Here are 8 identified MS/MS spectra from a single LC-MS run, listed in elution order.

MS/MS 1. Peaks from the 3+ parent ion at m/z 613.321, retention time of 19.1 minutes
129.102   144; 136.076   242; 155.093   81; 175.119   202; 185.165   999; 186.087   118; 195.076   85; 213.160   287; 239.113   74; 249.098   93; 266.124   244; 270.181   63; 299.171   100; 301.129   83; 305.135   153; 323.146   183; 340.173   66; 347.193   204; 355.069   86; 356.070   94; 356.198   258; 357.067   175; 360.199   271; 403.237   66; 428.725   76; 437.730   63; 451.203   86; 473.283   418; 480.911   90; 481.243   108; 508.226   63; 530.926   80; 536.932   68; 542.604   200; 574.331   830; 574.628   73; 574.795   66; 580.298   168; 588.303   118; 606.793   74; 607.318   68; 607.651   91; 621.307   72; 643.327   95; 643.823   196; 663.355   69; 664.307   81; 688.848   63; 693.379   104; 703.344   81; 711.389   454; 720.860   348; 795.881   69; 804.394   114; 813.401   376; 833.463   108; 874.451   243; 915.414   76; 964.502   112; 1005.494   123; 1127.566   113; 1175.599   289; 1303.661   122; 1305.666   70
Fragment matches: 175.12 = y1 +R | 360.20 = y3 +GQ | 473.28 = y4 +L | 574.33 = y5 +T | 711.39 = y6 +H | 356.20 = y6++ | 874.45 = y7 +Y | 437.73 = y7++ | 1005.49 = y8 +M | 1175.60 = y10 +GL | 588.30 = y10++ | 1303.66 = y11 +Q | 720.86 = y12++ +H | 813.40 = y14++ +GQ | 542.60 = y14+++ | 580.30 = y15+++ +I | 213.16 = b2 +VI | 270.18 = b3 +G | 663.36 = b6 +QHQ | 833.46 = b8 +GL | 964.50 = b9 +M | 1127.57 = b10 +Y | 693.38 = y6-H2O | 347.19 = y6-H2O++ | 428.73 = y7-H2O++ | 643.33 = y11-H2O++ | 643.82 = y11-NH3++ | 804.39 = y14-H2O++ | 185.17 = a2 | 607.32 = precursor-H2O+++ | 607.65 = precursor-NH3+++ | 186.09 = internal GQ | 239.11 = internal HT | 266.12 = internal QH | 299.17 = internal IGQ | 301.13 = internal YH | 323.15 = internal GQH | 451.20 = internal GQHQ | 136.08 = imm Y
Proposed sequence: VIGQHQGLMYHTLGQR (very high)
Modifications: none
Protein match: tRNA-specific 2-thiouridylase MnmA (trmU, B6EIL2)
Residues the ladder does not order: G7-L8, G14-Q15

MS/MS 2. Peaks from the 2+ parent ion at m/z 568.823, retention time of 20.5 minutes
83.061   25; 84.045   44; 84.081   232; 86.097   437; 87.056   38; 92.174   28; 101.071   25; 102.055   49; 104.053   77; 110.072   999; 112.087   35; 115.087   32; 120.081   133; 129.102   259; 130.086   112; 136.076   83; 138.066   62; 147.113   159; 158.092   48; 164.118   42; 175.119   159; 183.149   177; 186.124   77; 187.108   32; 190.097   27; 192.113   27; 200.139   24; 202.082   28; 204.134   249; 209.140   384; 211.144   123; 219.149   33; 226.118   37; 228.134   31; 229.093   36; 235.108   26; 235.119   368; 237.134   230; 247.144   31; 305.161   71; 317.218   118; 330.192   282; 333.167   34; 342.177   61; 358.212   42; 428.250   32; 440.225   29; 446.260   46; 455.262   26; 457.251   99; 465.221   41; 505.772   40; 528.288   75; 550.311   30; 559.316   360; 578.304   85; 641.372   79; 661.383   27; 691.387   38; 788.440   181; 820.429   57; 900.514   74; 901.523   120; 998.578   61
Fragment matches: 147.11 = y1 +K | 204.13 = y2 +G | 317.22 = y3 +L | 446.26 = y4 +E | 900.51 = y8 | 237.13 = b2 +HV | 465.22 = b4 +NN | 578.30 = b5 +L | 691.39 = b6 +I | 820.43 = b7 +E | 129.10 = y1-H2O | 130.09 = y1-NH3 | 186.12 = y2-H2O | 187.11 = y2-NH3 | 428.25 = y4-H2O | 333.17 = b3-H2O | 209.14 = a2 | 550.31 = a5 | 200.14 = internal NL-CO | 228.13 = internal NL | 229.09 = internal NN | 342.18 = internal NNL | 455.26 = internal NNLI | 84.05 = imm E-H2O | 84.08 = imm K-NH3 | 86.10 = imm L/I | 87.06 = imm N | 102.06 = imm E | 110.07 = imm H
Proposed sequence: HVNNLIELGK (very high)
Modifications: none
Protein match: Ribonucleoside-diphosphate reductase (nrdA, B6EN43)
Residues the ladder does not order: H1-V2

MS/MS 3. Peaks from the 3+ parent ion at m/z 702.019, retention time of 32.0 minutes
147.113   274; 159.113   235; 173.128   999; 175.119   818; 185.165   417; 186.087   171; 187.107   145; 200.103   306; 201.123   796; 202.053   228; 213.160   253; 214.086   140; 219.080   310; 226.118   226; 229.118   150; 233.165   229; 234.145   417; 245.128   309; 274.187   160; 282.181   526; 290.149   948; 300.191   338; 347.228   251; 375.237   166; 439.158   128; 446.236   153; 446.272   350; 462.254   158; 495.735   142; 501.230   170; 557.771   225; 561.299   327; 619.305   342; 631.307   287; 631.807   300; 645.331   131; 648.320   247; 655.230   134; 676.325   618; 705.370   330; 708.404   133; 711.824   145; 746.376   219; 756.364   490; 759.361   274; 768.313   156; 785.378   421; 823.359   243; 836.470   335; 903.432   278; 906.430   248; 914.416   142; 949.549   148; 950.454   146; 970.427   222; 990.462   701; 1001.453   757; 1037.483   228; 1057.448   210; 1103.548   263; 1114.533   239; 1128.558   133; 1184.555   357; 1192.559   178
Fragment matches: 175.12 = y1 +R | 274.19 = y2 +V | 375.24 = y3 +T | 446.27 = y4 +A | 561.30 = y5 +D | 676.33 = y6 +D | 823.36 = y7 +M[Oxidation] | 970.43 = y8 +F | 201.12 = b2 +SI | 300.19 = b3 +V | 708.40 = b7 | 836.47 = b9 +AG | 949.55 = b10 +I | 759.36 = y7-CH4SO | 906.43 = y8-CH4SO | 282.18 = b3-H2O | 173.13 = a2 | 200.10 = internal AAG | 446.24 = internal IGQF
Proposed sequence: SIVLSHAAGIGQFM[Oxidation]DDATVR (very high)
Modifications: oxidation on M14
Protein match: Histidine ammonia-lyase (hutH, B6ERX8)
Residues the ladder does not order: S1-I2, L4-A7, A8-G9, G11-Q12

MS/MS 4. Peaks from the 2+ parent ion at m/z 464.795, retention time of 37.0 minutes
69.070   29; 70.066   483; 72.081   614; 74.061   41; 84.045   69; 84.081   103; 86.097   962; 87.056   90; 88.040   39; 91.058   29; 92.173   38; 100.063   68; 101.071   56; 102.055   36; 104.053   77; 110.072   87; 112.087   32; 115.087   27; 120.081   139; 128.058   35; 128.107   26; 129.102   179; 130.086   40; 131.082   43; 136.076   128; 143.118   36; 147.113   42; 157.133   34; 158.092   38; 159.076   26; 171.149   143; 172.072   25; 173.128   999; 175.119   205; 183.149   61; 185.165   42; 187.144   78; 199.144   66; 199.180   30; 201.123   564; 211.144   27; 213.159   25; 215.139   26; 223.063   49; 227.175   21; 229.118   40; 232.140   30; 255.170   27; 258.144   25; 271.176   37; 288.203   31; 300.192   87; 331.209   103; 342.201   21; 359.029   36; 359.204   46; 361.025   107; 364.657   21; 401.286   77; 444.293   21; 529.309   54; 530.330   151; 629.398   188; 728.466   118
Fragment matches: 175.12 = y1 +R | 288.20 = y2 +I | 401.29 = y3 +L | 530.33 = y4 +E | 629.40 = y5 +V | 728.47 = y6 +V | 201.12 = b2 +SL | 300.19 = b3 +V | 158.09 = y1-NH3 | 271.18 = y2-NH3 | 173.13 = a2 | 171.15 = internal VV-CO | 185.17 = internal LV-CO | 199.14 = internal VV | 199.18 = internal LI-CO | 213.16 = internal LV | 227.18 = internal LI | 229.12 = internal VE | 342.20 = internal VEL | 72.08 = imm V | 84.05 = imm E-H2O | 86.10 = imm L/I | 102.06 = imm E | 112.09 = imm R-NH3
Proposed sequence: SLVVELIR (very high)
Modifications: none
Protein match: RecBCD enzyme subunit RecC (recC, B6EGE9)
Residues the ladder does not order: S1-L2

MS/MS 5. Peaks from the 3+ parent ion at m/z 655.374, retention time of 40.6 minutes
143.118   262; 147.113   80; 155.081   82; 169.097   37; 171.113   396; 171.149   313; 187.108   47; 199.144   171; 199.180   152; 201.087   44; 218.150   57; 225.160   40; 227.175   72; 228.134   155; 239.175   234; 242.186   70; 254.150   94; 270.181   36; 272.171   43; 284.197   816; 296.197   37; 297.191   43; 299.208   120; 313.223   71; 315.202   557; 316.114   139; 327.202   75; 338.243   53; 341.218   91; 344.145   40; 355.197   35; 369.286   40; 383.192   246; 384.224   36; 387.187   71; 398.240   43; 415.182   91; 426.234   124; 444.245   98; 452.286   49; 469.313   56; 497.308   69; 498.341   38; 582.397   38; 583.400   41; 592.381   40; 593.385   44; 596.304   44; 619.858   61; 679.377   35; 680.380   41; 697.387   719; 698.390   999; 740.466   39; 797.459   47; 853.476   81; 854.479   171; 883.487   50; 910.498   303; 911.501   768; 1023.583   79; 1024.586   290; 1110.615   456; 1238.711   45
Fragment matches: 272.17 = y2 +PR | 498.34 = y4 +LL | 740.47 = y6 +EI | 1110.62 = y10 | 1238.71 = y11 +K | 619.86 = y11++ | 883.49 = y16++ | 199.14 = b2 +VV | 270.18 = b3 +A | 171.15 = a2 | 242.19 = a3
Proposed sequence: VVAEDVLKPGTDEILLPR (high)
Modifications: none
Protein match: DNA-directed RNA polymerase subunit beta' (rpoC, B6ENR2)
Residues the ladder does not order: E4-L7, P9-D12, E13-I14, P17-R18
Likely interfering peptide: GLLLGGVPGVEPAK (2+, m/z 653.89): 147.11 = y1 | 171.11 = b2 | 218.15 = y2 | 284.20 = b3 | 315.20 = y3 | 444.25 = y4 | 697.39 = y7 | 853.48 = y9 | 910.50 = y10 | 1023.58 = y11

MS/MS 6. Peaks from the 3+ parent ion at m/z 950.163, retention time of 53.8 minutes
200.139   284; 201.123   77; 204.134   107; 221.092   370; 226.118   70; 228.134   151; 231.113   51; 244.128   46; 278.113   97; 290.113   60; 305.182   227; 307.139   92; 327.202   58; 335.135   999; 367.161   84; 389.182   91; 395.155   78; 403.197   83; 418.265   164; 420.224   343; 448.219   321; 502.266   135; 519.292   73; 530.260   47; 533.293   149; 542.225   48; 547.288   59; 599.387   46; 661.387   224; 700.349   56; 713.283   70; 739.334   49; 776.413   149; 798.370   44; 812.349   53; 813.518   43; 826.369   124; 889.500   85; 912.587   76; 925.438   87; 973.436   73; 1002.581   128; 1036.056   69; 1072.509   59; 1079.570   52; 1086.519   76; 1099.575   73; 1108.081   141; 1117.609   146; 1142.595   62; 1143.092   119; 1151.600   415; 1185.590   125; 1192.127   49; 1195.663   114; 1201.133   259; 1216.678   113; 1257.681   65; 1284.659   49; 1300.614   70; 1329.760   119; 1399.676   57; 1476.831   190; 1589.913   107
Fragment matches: 204.13 = y2 +GK | 305.18 = y3 +T | 418.27 = y4 +I | 533.29 = y5 +D | 661.39 = y6 +K | 776.41 = y7 +D | 889.50 = y8 +I | 1002.58 = y9 +L | 1117.61 = y10 +D | 1216.68 = y11 +V | 1329.76 = y12 +L | 1476.83 = y13 +F | 1589.91 = y14 +L | 1036.06 = y18++ | 1079.57 = y19++ +S | 1108.08 = y20++ +G | 1151.60 = y21++ +S | 1201.13 = y22++ +V | 1257.68 = y23++ +I | 221.09 = b2 +GY | 335.14 = b3 +N | 448.22 = b4 +I | 547.29 = b5 +V | 201.12 = y4-NH3++ | 1099.58 = y20-NH3++ | 1142.60 = y21-H2O++ | 1143.09 = y21-NH3++ | 1192.13 = y22-H2O++ | 530.26 = b5-NH3 | 307.14 = a3 | 420.22 = a4 | 519.29 = a5 | 200.14 = internal NI-CO | 228.13 = internal NI | 244.13 = internal DK | 278.11 = internal YN | 327.20 = internal NIV
Proposed sequence: GYNIVSGSTENHLFLVDLIDKDITGK (very high)
Modifications: none
Protein match: Serine hydroxymethyltransferase (glyA, B6EHX0)
Residues the ladder does not order: G1-Y2, T9-H12, G25-K26

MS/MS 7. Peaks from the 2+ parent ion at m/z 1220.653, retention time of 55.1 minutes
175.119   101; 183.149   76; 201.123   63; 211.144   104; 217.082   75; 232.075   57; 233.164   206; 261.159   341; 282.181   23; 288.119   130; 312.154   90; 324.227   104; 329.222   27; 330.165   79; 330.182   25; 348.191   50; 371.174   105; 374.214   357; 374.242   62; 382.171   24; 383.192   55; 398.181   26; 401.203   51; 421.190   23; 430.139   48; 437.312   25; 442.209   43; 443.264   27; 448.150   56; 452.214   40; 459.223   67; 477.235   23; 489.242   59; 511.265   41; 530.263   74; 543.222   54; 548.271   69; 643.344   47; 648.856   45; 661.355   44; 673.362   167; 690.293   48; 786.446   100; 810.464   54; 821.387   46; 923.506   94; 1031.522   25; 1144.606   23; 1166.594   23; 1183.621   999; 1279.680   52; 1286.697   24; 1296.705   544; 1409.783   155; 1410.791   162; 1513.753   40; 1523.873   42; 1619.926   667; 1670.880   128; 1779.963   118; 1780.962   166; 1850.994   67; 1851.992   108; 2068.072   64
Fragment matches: 175.12 = y1 +R | 374.21 = y3 +QA | 489.24 = y4 +D | 673.36 = y6 +AL | 786.45 = y7 +I | 923.51 = y8 +H | 1183.62 = y10 +PY | 1296.71 = y11 +L | 648.86 = y11++ | 1409.78 = y12 +I | 1619.93 = y14 +PL | 810.46 = y14++ | 1779.96 = y15 +C[Carbamidomethyl] | 1850.99 = y16 +A | 261.16 = b2 +LF | 374.24 = b3 +I | 661.36 = b6 +SEA | 821.39 = b7 +C[Carbamidomethyl] | 1031.52 = b9 +PL | 1144.61 = b10 +I | 1166.59 = y10-NH3 | 1279.68 = y11-NH3 | 443.26 = b4-H2O | 643.34 = b6-H2O | 233.16 = a2 | 183.15 = internal PL-CO | 201.12 = internal IS | 211.14 = internal PL | 217.08 = internal SE | 232.08 = internal AC[Carbamidomethyl] | 288.12 = internal SEA | 312.15 = internal ISE-H2O | 324.23 = internal PLI | 330.17 = internal ISE | 330.18 = internal FIS-H2O | 348.19 = internal FIS | 371.17 = internal C[Carbamidomethyl]PL | 398.18 = internal PYH | 401.20 = internal ISEA | 437.31 = internal PLIL | 442.21 = internal AC[Carbamidomethyl]PL | 448.15 = internal SEAC[Carbamidomethyl] | 477.24 = internal FISE | 511.27 = internal LPYH | 1410.79 = y12 M+1 | 1780.96 = y15 M+1 | 1851.99 = y16 M+1
Proposed sequence: LFISEAC[Carbamidomethyl]PLILPYHIALDQAR (very high)
Modifications: carbamidomethylation on C7
Protein match: Adenylosuccinate synthetase (purA, B6EMQ2)
Residues the ladder does not order: L1-F2, S4-E5, P8-L9, P12-Y13, A16-L17, Q19-A20

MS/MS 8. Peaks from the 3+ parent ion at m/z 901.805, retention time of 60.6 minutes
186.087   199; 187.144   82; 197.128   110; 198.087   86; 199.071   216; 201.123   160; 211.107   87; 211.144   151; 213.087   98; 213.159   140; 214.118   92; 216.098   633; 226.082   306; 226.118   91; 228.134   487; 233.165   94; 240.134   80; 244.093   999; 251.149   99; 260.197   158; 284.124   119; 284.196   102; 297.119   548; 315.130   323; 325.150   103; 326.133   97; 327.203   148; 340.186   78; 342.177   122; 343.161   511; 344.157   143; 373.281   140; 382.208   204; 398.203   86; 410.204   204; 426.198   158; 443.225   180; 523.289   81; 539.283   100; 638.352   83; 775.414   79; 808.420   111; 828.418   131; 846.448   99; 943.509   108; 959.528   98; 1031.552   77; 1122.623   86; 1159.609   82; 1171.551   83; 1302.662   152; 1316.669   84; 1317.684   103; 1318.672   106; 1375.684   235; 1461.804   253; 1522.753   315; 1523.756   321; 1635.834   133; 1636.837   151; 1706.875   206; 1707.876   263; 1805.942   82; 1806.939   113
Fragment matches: 260.20 = y2 +LK | 373.28 = y3 +L | 187.14 = y3++ | 1031.55 = y9 | 1159.61 = y10 +Q | 1375.68 = y12 +SE | 1522.75 = y13 +F | 1635.83 = y14 +I | 1706.88 = y15 +A | 1805.94 = y16 +V | 244.09 = b2 +NE | 343.16 = b3 +V | 226.08 = b2-H2O | 325.15 = b3-H2O | 326.13 = b3-NH3 | 426.20 = b4-H2O | 216.10 = a2 | 284.20 = internal LVA | 327.20 = internal NVL | 342.18 = internal GANV | 344.16 = internal TGAN | 1523.76 = y13 M+1 | 1636.84 = y14 M+1 | 1707.88 = y15 M+1 | 1806.94 = y16 M+1
Proposed sequence: NEVTGANVLVAIFSEQESHAAYLLK (high)
Modifications: none
Protein match: ATP-dependent Clp protease ATP-binding subunit ClpA (clpA, B6EIX4)
Residues the ladder does not order: N1-E2, T4-L9, S14-E15, E17-Y22, L24-K25

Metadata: Organism(s): Aliivibrio salmonicida LFI1238. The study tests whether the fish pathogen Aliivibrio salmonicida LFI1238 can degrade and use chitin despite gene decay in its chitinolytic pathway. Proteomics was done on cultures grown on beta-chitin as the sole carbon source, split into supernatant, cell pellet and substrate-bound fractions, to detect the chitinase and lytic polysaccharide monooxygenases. Conditions of this sample: strain: LFI1238; medium: minimal medium with 1% beta-chitin as sole carbon source; time: mid-exponential phase. Peptides were generated by digestion with trypsin. Measured on Q Exactive (HCD).